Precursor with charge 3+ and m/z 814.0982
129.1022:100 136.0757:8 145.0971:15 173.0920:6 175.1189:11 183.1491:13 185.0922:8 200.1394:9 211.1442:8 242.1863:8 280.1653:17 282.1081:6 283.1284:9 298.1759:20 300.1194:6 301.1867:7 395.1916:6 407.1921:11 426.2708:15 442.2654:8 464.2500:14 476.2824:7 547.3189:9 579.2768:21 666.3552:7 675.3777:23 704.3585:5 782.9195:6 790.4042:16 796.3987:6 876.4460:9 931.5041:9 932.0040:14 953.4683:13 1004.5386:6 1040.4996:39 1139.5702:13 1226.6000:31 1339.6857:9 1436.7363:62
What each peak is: y_1+ +R = 175.12; y_4+ +TSL = 476.28; y_5+ +A = 547.32; y_6+ +Q = 675.38; y_7+ +D = 790.40; y_8+ +Y = 953.47; y_9+ +S = 1040.50; y_10+ +V = 1139.57; y_11+ +S = 1226.60; y_12+ +L = 1339.69; y_13+ +P = 1436.74; y_14++ +K = 782.92; y_17++ +PSL = 931.50; b_2+ +TA = 173.09; b_3+ +K = 301.19; b_4+ +Y = 464.25; b_5+ +D = 579.28; b_8+ +PSL = 876.45; b_9+ +K = 1004.54; a_2+ = 145.10; internal PL-CO = 183.15; internal PS = 185.09; internal AK = 200.14; internal PL = 211.14; internal LK = 242.19; internal PSL-H2O = 280.17; internal DPS-H2O = 282.11; internal PSL = 298.18; internal DPS = 300.12; internal KYD = 407.19; internal PSLK = 426.27; imm. Y = 136.08; y_17++ isotope = 932.00
Match: TAKYDPSLKPLSVSYDQATSLR
Posterior probability: 99%
Could also be: none
Calculated monoisotopic mass: 2439.2646 Da
Backbone bonds with an ion: 16 of 21
Protein: Carbonic anhydrase 2 (CA2, P00918)
Organism: Homo sapiens

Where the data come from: Organism of origin: Homo sapiens. The sample: clinical group: histologically normal; time: adult; material: gallbladder; extract: basic reversed-phase peptide fractionation; method: basic reversed-phase fractionation, LTQ Orbitrap Elite; fraction: 12. MS2 fragmentation method: HCD.